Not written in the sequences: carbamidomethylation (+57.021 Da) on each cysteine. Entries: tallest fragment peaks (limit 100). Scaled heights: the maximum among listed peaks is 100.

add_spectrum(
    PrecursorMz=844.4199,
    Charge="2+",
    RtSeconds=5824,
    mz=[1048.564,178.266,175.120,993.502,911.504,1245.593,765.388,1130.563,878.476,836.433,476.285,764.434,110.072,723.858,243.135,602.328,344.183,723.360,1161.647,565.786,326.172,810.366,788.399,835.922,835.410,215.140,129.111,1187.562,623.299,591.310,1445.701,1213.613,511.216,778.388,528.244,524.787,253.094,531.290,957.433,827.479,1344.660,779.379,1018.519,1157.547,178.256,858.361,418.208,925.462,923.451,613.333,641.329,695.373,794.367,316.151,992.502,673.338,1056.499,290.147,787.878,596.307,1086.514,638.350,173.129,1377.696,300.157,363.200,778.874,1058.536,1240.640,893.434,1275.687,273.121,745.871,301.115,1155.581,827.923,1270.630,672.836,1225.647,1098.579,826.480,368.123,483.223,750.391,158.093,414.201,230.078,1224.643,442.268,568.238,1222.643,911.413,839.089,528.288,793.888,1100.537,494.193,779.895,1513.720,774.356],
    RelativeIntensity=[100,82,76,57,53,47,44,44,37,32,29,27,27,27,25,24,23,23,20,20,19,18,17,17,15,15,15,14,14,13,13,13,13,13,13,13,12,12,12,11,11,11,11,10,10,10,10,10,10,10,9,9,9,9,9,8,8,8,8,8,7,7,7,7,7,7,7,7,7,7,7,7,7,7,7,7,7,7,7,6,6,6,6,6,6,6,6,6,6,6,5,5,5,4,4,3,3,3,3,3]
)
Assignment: LETVDHDIYALQDR
P(correct): 99%
Formula: C73H114N20O26
Mass error: +2.3 ppm
Bonds covered: 13 of 13
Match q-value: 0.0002
Protein match: Probable magnesium and cobalt transporter protein (RHE_CH00904, Q2KBS1)
Position in protein: 238-251
Stretches of unproven order: none
Assignments: 175.120 is y1; 993.502 is y8; 1245.593 is y10; 765.388 is y6; 1130.563 is y9; 878.476 is y7; 110.072 is Imm-H; 723.858 is y12++ M+1; 243.135 is b2; 602.328 is y5; 344.183 is b3; 723.360 is y12++; 565.786 is y9++; 326.172 is b3-H2O; 810.366 is b7; 835.410 is precursor-H2O++; 215.140 is a2; 623.299 is y10++; 1445.701 is y12; 253.094 is internal DH; 531.290 is y4; 1344.660 is y11; 779.379 is y13-H2O++ M+1; 1157.547 is b10; 418.208 is y3; 923.451 is b8; 316.151 is internal TVD; 673.338 is y11++ M+1; 290.147 is y2; 787.878 is y13++; 1086.514 is b9; 778.874 is y13-H2O++; 273.121 is y2-NH3; 1270.630 is b11; 672.836 is y11++; 368.123 is internal DHD; 158.093 is y1-NH3; 1513.720 is b13

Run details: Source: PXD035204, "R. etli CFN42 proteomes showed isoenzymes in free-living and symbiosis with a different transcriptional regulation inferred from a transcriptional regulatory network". Organism: Rhizobium etli CFN 42. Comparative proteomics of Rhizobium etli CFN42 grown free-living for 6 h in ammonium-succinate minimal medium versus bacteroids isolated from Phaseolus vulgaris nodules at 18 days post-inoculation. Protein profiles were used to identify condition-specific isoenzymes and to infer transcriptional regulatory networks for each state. Sample conditions: strain: CFN42; material: bacteroids from root nodules; setting: symbiosis with Phaseolus vulgaris; time: 18 days post-inoculation. Digested with trypsin. Instrument used: LTQ. Fragmentation used: HCD.